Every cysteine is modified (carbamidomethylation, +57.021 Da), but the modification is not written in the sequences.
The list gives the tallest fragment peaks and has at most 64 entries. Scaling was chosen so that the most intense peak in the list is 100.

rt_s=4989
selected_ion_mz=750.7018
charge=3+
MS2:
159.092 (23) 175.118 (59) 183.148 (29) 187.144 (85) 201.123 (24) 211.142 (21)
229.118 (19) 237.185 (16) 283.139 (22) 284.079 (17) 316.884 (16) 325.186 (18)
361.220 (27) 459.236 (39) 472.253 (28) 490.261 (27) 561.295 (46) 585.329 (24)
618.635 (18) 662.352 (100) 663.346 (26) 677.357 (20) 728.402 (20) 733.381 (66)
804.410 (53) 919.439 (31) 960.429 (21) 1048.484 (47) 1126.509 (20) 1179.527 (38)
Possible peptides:
1) GVGCIPINFLMEDAATAEVSR 99%
Elemental formula: C96H156N26O32S2
Mass error: +0.7 ppm
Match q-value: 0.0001
Protein match: Malate synthase (ASPBRDRAFT_46355, A0A1L9UBU2)
Location: 437-457
Taxon: Aspergillus brasiliensis
Fragment ions:
ion	m/z
y1	175.118
y3	361.220
y4	490.261
y5	561.295
y6	662.352
y7	733.381
y8	804.410
y9	919.439
y10	1048.484
y11	1179.527
y4-H2O	472.253
internal-IP-CO	183.148
internal-EV-CO	201.123
internal-IP	211.142
internal-EV	229.118
internal-PIN	325.186

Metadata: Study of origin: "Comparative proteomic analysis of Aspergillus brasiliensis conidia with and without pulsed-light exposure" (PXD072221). organism=Aspergillus brasiliensis CBS 101740. Conditions of this sample: strain: CBS 101740; material: conidia; treatment: untreated control; dose: 0 J/cm2. Digest: trypsin. Recorded on Q Exactive HF.